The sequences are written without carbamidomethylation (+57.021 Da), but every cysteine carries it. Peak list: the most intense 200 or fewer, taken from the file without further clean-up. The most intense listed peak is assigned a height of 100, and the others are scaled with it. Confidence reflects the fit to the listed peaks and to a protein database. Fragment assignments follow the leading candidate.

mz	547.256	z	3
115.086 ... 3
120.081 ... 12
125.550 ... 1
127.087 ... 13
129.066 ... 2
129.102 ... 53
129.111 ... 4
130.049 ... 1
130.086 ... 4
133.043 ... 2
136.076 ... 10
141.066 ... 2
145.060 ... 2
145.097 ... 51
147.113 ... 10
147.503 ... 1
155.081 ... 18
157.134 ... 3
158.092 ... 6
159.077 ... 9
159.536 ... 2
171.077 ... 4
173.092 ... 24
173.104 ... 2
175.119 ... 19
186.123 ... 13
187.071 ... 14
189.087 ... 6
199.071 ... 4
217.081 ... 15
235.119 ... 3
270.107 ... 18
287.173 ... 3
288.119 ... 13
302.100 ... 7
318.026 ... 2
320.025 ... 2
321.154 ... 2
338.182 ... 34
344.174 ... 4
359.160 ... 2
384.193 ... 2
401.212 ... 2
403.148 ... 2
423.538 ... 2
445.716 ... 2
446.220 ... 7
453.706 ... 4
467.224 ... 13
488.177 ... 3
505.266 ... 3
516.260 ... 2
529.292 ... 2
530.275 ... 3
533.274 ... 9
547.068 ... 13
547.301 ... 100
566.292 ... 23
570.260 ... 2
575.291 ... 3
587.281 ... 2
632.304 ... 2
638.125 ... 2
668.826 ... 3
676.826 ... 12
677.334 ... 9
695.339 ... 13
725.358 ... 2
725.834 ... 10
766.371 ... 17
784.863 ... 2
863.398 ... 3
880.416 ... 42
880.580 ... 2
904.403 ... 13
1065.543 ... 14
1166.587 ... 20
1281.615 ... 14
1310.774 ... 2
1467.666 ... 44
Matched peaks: 175.12 [y1] | 338.18 [y2] | 467.22 [y3] | 566.29 [y4] | 695.34 [y5] | 766.37 [y6] | 880.42 [y7] | 1065.54 [y9] | 533.27 [y9²⁺] | 1166.59 [y10] | 1281.62 [y11] | 676.83 [y12²⁺] | 1467.67 [y13] | 784.86 [y14²⁺] | 173.09 [b2] | 288.12 [b3] | 359.16 [b4] | 587.28 [b12²⁺] | 158.09 [y1-NH3] | 321.15 [y2-NH3] | 863.40 [y7-NH3] | 632.30 [y11-H2O²⁺] | 725.83 [y13-NH3²⁺] | 155.08 [b2-H2O] | 270.11 [b3-H2O] | 145.10 [a2] | 141.07 [int. TG-H2O] | 159.08 [int. TG] | 186.12 [int. GK] | 187.07 [int. DA] | 189.09 [int. TD-CO] | 199.07 [int. TD-H2O] | 217.08 [int. TD] | 287.17 [int. TGK] | 302.10 [int. DAD] | 401.21 [int. TGKN] | 403.15 [int. TDAD] | 136.08 [Imm-Y] | 677.33 [y12²⁺ M+1]
Top candidate: ATDADTGKNAEVEYR (prob. 99%)
Elemental formula: C67H106N20O28
Calculated monoisotopic mass: 1638.7485 Da
From protein: Cadherin-10 (CDH10, Q9Y6N8)
Protein's organism: Homo sapiens

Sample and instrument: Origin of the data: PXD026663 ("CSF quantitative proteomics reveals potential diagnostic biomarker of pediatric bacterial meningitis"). The sample was obtained from Homo sapiens. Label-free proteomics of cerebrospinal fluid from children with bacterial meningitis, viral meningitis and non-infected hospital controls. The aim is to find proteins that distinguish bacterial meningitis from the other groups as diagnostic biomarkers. Conditions of this sample: material: cerebrospinal fluid. Digestion was done with trypsin. MS used: Q Exactive. Multiply charged fragments may be listed at their singly charged m/z, since the data were charge-deconvoluted.